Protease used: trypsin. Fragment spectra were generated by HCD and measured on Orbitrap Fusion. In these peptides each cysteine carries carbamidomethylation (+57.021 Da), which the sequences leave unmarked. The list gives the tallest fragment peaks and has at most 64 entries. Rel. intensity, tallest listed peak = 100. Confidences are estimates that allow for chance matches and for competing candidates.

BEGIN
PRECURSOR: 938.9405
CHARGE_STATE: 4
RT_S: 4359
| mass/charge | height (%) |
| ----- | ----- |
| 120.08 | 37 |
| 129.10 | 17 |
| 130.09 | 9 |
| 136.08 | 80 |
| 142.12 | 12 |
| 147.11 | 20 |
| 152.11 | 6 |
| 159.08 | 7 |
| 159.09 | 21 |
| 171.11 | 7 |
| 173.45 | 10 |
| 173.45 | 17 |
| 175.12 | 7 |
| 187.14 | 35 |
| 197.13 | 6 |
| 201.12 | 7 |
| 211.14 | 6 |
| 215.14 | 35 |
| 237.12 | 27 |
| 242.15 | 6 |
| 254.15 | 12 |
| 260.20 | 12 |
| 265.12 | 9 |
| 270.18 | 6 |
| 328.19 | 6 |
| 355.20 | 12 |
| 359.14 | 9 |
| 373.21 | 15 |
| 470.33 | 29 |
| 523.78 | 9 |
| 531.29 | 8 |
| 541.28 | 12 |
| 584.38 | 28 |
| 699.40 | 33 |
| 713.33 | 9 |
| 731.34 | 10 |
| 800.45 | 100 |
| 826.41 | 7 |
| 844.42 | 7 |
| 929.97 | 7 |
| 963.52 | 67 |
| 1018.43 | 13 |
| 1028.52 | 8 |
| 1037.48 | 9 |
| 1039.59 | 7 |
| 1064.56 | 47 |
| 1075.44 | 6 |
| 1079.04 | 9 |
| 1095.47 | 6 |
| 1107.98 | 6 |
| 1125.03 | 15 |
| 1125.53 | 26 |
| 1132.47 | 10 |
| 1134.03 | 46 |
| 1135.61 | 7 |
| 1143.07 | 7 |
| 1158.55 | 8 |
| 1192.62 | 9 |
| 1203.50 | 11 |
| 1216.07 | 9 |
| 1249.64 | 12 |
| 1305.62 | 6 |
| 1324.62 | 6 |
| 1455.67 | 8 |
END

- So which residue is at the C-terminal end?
  Lysine (K).

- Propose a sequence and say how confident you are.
  LTGTWGDIGTSSFYPPHHMTMGEGGATYTDNPLLK
Probability: 99%
Competing matches: none close

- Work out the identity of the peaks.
  147.11: y1; 260.20: y2; 187.14: y3^2; 470.33: y4; 584.38: y5; 699.40: y6; 800.45: y7; 963.52: y8; 1064.56: y9; 1135.61: y10; 1192.62: y11; 1249.64: y12; 1134.03: y21^2; 215.14: b2; 373.21: b4; 731.34: b7; 844.42: b8; 129.10: y1-H2O; 130.09: y1-NH3; 523.78: y9-H2O^2; 1125.03: y21-H2O^2; 1125.53: y21-NH3^2; 197.13: b2-H2O; 254.15: b3-H2O; 355.20: b4-H2O; 541.28: b5-H2O; 713.33: b7-H2O; 826.41: b8-H2O; 1158.55: b12-H2O; 1305.62: b13-H2O; 159.08: int(TG); 171.11: int(IG); 211.14: int(PL); 237.12: int(TY-CO); 265.12: int(TY); 359.14: int(WGD); 120.08: imm(F); 136.08: imm(Y); 159.09: imm(W)

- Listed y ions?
  y1, y2, y3, y4, y5, y6, y7, y8, y9, y10, y11, y12 and y21.